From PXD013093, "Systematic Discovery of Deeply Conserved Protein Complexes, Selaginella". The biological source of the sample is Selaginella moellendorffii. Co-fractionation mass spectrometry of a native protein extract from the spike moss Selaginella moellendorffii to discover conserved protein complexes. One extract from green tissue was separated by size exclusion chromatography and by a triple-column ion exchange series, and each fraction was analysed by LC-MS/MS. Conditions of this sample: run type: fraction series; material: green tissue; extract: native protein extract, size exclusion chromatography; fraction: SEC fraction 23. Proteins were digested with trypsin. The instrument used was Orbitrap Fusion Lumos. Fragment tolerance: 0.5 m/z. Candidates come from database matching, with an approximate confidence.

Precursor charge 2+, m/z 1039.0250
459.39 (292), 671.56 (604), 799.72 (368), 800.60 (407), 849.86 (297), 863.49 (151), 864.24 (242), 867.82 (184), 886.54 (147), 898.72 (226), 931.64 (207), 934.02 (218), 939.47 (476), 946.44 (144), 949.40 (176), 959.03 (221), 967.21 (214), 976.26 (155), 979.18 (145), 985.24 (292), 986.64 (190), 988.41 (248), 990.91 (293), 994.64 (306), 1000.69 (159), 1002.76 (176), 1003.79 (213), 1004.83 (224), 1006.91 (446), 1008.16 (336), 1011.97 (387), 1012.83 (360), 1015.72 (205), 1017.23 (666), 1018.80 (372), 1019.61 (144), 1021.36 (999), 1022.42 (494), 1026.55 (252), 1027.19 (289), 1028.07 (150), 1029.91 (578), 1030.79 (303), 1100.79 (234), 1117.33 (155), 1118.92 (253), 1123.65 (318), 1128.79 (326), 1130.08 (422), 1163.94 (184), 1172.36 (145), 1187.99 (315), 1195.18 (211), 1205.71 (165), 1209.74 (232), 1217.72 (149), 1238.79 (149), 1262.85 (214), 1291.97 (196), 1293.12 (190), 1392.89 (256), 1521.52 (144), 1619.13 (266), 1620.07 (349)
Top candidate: AEGGLEQTYVMVKPDGVQR, 0.99
Modifications: none | Calculated monoisotopic mass: 2076.0310 Da | Bond coverage: 9 of 18 | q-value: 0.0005 | Source protein: Nucleoside diphosphate kinase (NDPK2-2, D8S2E3) | Location: 69-87 | Precursor neutral mass: 2076.035 Da | Order not fixed by the main ion series: G3-Q7, V10-M11, P14-D15, G16-R19
Assignments: 671.56: y6, 939.47: y17^2, 799.72: y7, 1128.79: y10, 459.39: y4, 1619.13: b15, 1392.89: y12, 898.72: y8, 1003.79: y18^2, 931.64: b9-H2O, 1291.97: y11, 1293.12: y11 iso1, 949.40: b9